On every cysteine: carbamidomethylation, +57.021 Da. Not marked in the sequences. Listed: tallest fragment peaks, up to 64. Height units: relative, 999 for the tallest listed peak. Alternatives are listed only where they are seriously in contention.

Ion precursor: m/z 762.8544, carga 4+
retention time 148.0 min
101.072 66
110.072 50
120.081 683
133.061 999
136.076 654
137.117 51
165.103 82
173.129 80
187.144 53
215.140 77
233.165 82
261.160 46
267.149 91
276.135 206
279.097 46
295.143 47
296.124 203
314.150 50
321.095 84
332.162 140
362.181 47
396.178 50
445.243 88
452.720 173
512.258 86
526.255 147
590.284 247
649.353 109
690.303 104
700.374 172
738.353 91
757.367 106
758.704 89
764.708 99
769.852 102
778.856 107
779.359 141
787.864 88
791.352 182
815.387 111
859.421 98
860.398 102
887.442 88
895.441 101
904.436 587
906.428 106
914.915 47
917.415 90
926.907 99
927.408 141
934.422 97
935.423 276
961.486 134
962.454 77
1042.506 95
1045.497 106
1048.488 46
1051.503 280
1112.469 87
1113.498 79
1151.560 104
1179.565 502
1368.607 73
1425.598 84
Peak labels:
- y1 +N, 133.06
- y2 +Y, 296.12
- y8, 934.42
- y13, 1425.60
- y14 2+ +I, 769.85
- y17 2+ +PSF, 935.42
- b5, 690.30
- b6 +T, 791.35
- b6 2+, 396.18
- b7 +L, 904.44
- b7 2+, 452.72
- b8 +F, 1051.50
- b8 2+, 526.26
- b9 +Q, 1179.57
- b9 2+, 590.28
- y2-NH3, 279.10
- y17-NH3 2+, 926.91
- a9, 1151.56
- int TL-CO, 187.14
- int TL, 215.14
- int LF-CO, 233.17
- int LF, 261.16
- int FQ, 276.14
- int PSF-H2O, 314.15
- int PSF, 332.16
- int PSFI, 445.24
- imm(Q), 101.07
- imm(H), 110.07
- imm(F), 120.08
- imm(Y), 136.08
- y17-NH3 2+ M+1, 927.41
Putative IDs: {"FRCPETLFQPSFIGM[Oxidation]ESAGIHETTYN": 0.90}
Chemical formula: C135H198N34O43S2; Precursor error: +3.0 ppm; Precursor neutral mass: 3047.388 Da

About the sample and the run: Sampled organism(s): Homo sapiens. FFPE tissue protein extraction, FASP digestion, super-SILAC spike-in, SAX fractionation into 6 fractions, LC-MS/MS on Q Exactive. The sample: material: FFPE prostate tissue; extract: whole cell protein extract; method: super-SILAC spike-in, SAX fractionation, Q Exactive. The data were collected using HCD fragmentation.